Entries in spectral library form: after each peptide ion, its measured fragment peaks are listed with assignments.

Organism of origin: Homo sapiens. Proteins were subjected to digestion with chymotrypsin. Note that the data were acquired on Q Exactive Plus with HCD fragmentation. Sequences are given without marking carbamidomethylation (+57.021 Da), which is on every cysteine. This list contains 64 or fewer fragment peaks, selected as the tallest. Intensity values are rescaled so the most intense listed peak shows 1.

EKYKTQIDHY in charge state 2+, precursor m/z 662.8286
110.071 (int. 0.38) "immonium H"
129.102 (int. 1.00)
136.075 (int. 0.09) "immonium Y"
141.101 (int. 0.06)
156.076 (int. 0.15)
169.097 (int. 0.10)
182.081 (int. 0.05) "y1"
222.123 (int. 0.10)
240.134 (int. 0.54) "b2-H2O"
241.081 (int. 0.06)
253.128 (int. 0.06)
275.121 (int. 0.06)
292.164 (int. 0.16) "KY internal"
319.139 (int. 0.26) "y2"
342.128 (int. 0.13)
403.195 (int. 0.08) "b3-H2O"
421.206 (int. 0.16) "b3"
434.162 (int. 0.08) "y3"
531.290 (int. 0.06) "b4-H2O"
534.262 (int. 0.06) "y8++"
547.250 (int. 0.06) "y4"
549.294 (int. 0.06) "b4"
558.295 (int. 0.13)
563.288 (int. 0.20) "b9-H2O++"
572.294 (int. 0.17) "b9++"
573.825 (int. 0.07)
581.293 (int. 0.07)
591.289 (int. 0.05)
595.279 (int. 0.07)
598.307 (int. 0.11) "y9++"
617.339 (int. 0.05)
618.653 (int. 0.15)
618.988 (int. 0.07)
619.324 (int. 0.16)
624.993 (int. 0.08)
630.816 (int. 0.06)
635.335 (int. 0.30)
644.819 (int. 0.12)
646.300 (int. 0.10)
650.346 (int. 0.05) "b5"
653.824 (int. 0.58) "parent-H2O++"
656.670 (int. 0.07)
657.015 (int. 0.06)
657.303 (int. 0.05) "y5-H2O"
675.307 (int. 0.06) "y5"
749.379 (int. 0.14)
758.331 (int. 0.08)
764.383 (int. 0.05)
776.349 (int. 0.23) "y6"
778.396 (int. 0.09) "b6"
817.906 (int. 0.05)
826.909 (int. 0.12)
827.423 (int. 0.06)
850.441 (int. 0.05)
862.429 (int. 0.10)
863.434 (int. 0.19)
869.516 (int. 0.11)
886.430 (int. 0.11) "y7-H2O"
904.440 (int. 0.15) "y7"
940.501 (int. 0.06)
988.515 (int. 0.07) "b8-H2O"
989.085 (int. 0.06)
1006.505 (int. 0.14) "b8"
1067.510 (int. 0.30) "y8"
Reliability: near certain

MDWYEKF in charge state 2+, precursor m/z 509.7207
101.071 (int. 0.08)
102.055 (int. 0.15) "immonium E"
104.053 (int. 0.72) "immonium M"
110.071 (int. 0.27)
120.081 (int. 0.68) "immonium F"
129.102 (int. 1.00)
130.066 (int. 0.07)
132.102 (int. 0.17)
133.061 (int. 0.05)
136.076 (int. 0.56) "immonium Y"
143.117 (int. 0.05)
159.092 (int. 0.67) "immonium W"
165.054 (int. 0.24)
166.086 (int. 0.38) "y1"
169.134 (int. 0.05)
170.061 (int. 0.07)
173.128 (int. 0.07)
174.058 (int. 0.16)
182.081 (int. 0.40)
186.124 (int. 0.06)
187.144 (int. 0.44)
188.071 (int. 0.19)
197.128 (int. 0.15)
199.180 (int. 0.08)
201.069 (int. 0.21)
201.123 (int. 0.07)
205.098 (int. 0.13)
210.025 (int. 0.13)
215.139 (int. 0.09)
219.080 (int. 0.19) "a2"
228.134 (int. 0.08)
231.125 (int. 0.12)
240.134 (int. 0.35)
247.075 (int. 0.28) "b2"
249.159 (int. 0.09)
258.145 (int. 0.10)
265.119 (int. 0.06)
274.118 (int. 0.06)
277.155 (int. 0.10) "y2-NH3"
281.151 (int. 0.05)
293.111 (int. 0.11)
294.181 (int. 0.41) "y2"
302.113 (int. 0.23)
302.150 (int. 0.33)
322.155 (int. 0.09)
350.150 (int. 0.06)
378.172 (int. 0.11) "y5-NH3++"
384.236 (int. 0.05)
405.213 (int. 0.10) "y3-H2O"
421.204 (int. 0.07)
423.224 (int. 0.17) "y3"
433.153 (int. 0.08) "b3"
465.174 (int. 0.12) "DWY internal"
479.193 (int. 0.06) "WYE internal"
586.289 (int. 0.21) "y4"
623.354 (int. 0.11)
693.401 (int. 0.06)
737.394 (int. 0.43)
750.919 (int. 0.08)
772.363 (int. 0.21) "y5"
793.460 (int. 0.05)
808.468 (int. 0.36)
836.458 (int. 0.11)
887.389 (int. 0.16) "y6"
Reliability: near certain

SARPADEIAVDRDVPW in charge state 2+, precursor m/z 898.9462
110.072 (int. 0.04)
112.087 (int. 0.04) "immonium R-NH3"
115.087 (int. 0.07)
120.081 (int. 0.03)
129.102 (int. 0.15)
133.291 (int. 0.03)
136.076 (int. 0.08)
159.076 (int. 0.04) "b2"
171.113 (int. 0.03) "AV internal"
182.082 (int. 0.05)
200.140 (int. 0.04)
201.124 (int. 0.04)
205.097 (int. 0.03) "y1"
210.024 (int. 0.09)
224.734 (int. 0.03)
229.155 (int. 0.05)
284.124 (int. 0.03) "PAD internal"
287.184 (int. 0.05) "a3"
302.149 (int. 0.57) "y2"
315.177 (int. 0.41) "b3"
401.219 (int. 0.04) "y3"
483.272 (int. 0.03) "b5"
598.294 (int. 0.80) "b6"
641.327 (int. 0.10) "b12++"
650.338 (int. 0.08)
662.851 (int. 0.03)
672.344 (int. 0.43) "y5"
690.335 (int. 0.03) "b13-NH3++"
698.843 (int. 1.00) "b13++"
727.338 (int. 0.11) "b7"
734.379 (int. 0.03)
741.865 (int. 0.03) "y13++"
748.378 (int. 0.40) "b14++"
757.383 (int. 0.03)
787.374 (int. 0.03) "y6"
796.900 (int. 0.04) "b15++"
797.402 (int. 0.05) "b15++ M+1"
799.392 (int. 0.03)
805.909 (int. 0.40)
811.403 (int. 0.06) "y14-NH3++"
819.910 (int. 0.04) "y14++"
840.422 (int. 0.05) "b8"
877.934 (int. 0.04)
880.422 (int. 0.03)
881.429 (int. 0.04)
883.946 (int. 0.06)
886.447 (int. 0.04) "y7"
889.939 (int. 0.17) "parent-H2O++"
911.458 (int. 0.05) "b9"
957.481 (int. 0.05) "y8"
1010.528 (int. 0.07) "b10"
1013.526 (int. 0.03)
1056.539 (int. 0.06)
1070.563 (int. 0.10) "y9"
1125.550 (int. 0.34) "b11"
1181.577 (int. 0.09)
1182.594 (int. 0.03) "y10-NH3"
1199.604 (int. 0.54) "y10"
1314.641 (int. 0.04) "y11"
1379.668 (int. 0.10) "b13-NH3"
1380.655 (int. 0.05)
1396.653 (int. 0.03)
1478.718 (int. 0.21) "b14-NH3"
1482.724 (int. 0.35) "y13"
Reliability: near certain